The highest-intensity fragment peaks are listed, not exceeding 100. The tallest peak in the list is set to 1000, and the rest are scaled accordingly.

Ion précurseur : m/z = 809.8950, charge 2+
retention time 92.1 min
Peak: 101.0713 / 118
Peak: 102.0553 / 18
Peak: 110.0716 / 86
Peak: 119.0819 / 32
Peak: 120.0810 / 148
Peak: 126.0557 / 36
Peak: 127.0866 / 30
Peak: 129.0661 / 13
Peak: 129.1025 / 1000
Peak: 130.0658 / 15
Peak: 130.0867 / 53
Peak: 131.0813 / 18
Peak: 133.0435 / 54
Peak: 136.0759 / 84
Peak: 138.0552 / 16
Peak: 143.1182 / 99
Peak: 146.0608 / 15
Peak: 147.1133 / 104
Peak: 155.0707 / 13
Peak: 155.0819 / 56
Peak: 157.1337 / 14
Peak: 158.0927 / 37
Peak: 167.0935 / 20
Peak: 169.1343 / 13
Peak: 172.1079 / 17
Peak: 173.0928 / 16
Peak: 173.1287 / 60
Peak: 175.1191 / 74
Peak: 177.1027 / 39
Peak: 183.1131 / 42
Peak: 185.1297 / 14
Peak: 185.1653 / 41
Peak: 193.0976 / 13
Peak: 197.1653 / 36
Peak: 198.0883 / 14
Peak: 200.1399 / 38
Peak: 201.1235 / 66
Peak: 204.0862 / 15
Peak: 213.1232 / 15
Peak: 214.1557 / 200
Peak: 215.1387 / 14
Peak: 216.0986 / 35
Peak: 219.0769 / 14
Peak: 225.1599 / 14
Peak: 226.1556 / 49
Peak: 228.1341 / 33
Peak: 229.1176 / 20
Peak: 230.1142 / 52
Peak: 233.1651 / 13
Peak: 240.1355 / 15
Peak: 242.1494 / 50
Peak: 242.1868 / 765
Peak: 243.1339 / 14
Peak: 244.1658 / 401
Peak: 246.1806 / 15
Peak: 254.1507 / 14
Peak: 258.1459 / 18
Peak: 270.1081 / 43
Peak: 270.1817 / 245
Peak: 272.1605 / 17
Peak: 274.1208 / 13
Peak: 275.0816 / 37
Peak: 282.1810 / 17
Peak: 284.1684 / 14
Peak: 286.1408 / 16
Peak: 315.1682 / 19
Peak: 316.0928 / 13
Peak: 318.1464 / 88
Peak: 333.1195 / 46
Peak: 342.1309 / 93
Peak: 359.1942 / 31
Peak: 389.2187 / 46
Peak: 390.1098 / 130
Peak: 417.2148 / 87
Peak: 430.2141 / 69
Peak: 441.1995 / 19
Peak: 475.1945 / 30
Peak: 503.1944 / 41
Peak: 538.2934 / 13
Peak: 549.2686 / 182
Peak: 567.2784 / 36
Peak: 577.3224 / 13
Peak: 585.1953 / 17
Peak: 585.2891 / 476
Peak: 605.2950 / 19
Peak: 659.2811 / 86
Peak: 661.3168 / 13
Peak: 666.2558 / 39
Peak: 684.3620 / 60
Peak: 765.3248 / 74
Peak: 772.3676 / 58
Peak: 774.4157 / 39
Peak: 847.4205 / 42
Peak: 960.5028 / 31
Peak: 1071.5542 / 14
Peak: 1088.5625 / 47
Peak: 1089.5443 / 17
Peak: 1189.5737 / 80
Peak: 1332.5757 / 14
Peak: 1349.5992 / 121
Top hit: (cam)-VLC(cam)GGDIYVPEDPK
Reliability: moderate
Observed mass: 1617.775 Da
Peak identities:
* 129.1025 = a(1)
* 242.1868 = a(2)
* 585.2891 = y(5)
* 244.1658 = y(2)
* 270.1817 = b(2)
* 390.1098 = internal-C(cam)GGD
* 1349.5992 = y(12)
* 147.1133 = y(1)
* 342.1309 = internal-PED
* 659.2811 = b(6)
* 136.0759 = Imm-Y
* 1189.5737 = y(11)
* 430.2141 = b(3)
* 201.1235 = internal-DI-CO
* 684.3620 = y(6)
* 772.3676 = b(7)
* 133.0435 = Imm-C(cam)
* 130.0867 = y(1)-NH3
* 226.1556 = y(2)-H2O
* 847.4205 = y(7)
* 275.0816 = internal-C(cam)GG
* 567.2784 = y(5)-H2O
* 960.5028 = y(8)
* 359.1942 = y(3)
* 229.1176 = internal-DI
* 441.1995 = internal-VPED
* 102.0553 = Imm-E
* 286.1408 = internal-GDI
* 1332.5757 = y(12)-NH3
* 274.1208 = internal-LC(cam)

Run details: The sample derives from Homo sapiens. Sample details: material: skin stratum corneum (tape strip); clinical group: actinic keratosis lesion. Digestion: trypsin. Tandem mass spectra were obtained on Q Exactive by means of HCD fragmentation.